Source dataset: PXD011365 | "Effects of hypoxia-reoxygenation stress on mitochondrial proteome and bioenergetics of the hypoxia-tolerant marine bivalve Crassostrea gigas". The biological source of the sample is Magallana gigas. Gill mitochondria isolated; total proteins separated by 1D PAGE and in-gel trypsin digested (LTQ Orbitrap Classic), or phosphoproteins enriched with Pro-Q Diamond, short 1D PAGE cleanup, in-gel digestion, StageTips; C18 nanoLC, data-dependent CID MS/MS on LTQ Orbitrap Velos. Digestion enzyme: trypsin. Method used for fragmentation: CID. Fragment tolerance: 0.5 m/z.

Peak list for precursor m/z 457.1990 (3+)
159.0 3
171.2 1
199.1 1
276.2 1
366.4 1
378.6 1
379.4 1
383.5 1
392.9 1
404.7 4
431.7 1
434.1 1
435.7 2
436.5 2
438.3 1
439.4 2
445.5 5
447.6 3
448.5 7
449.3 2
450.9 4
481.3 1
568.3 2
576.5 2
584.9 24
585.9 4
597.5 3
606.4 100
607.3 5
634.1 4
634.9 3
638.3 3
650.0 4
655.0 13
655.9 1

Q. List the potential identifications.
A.
1. ASPHDM[Oxidation]FSNYGK (confident, 99%)

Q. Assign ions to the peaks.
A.
568.3	y5
606.4	y10^2+
650.0	y11^2+
159.0	b2
655.0	b6
655.9	b6 M+1

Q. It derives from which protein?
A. Endoplasmin (CGI_10025730, K1QX26), residues 200 to 211; number of other genes with the same peptide: 2.